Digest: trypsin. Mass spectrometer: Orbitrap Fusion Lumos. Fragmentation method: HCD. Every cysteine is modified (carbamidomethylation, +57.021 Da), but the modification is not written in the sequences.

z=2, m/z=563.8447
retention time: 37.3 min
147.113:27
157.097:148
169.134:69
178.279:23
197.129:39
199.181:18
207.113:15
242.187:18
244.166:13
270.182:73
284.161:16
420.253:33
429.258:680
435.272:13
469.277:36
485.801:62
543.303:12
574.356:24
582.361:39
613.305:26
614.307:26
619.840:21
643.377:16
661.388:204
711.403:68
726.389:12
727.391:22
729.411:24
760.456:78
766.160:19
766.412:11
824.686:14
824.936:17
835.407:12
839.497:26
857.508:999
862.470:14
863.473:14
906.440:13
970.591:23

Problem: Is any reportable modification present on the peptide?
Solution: Yes. What should be reported: carbamylation on the N-terminus.

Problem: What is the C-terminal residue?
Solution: The residue is lysine (K).

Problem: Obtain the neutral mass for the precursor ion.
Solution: From (m/z − 1.00728) × 2 we get 1125.675 Da.

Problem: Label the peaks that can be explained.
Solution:
- 857.508: y8
- 429.258: y8++
- 661.388: y6
- 157.097: b1
- 760.456: y7
- 270.182: b2
- 169.134: internal PV-CO
- 485.801: y9++
- 197.129: internal PV
- 582.361: internal PVSGKL
- 469.277: internal PVSGK
- 420.253: y8-H2O++
- 147.113: y1
- 839.497: y8-H2O
- 574.356: y5
- 970.591: y9
- 242.187: a2
- 643.377: y6-H2O
- 284.161: internal PVS

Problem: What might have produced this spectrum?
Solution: {"[Carbamyl]-LIPVSGKLEK": 0.85}

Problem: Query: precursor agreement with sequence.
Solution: Calculated m/z: 563.8452; error: -0.8 ppm.

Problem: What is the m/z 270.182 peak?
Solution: The identity of the m/z 270.182 peak is b2: the first 2 residues (LI), charge 1+.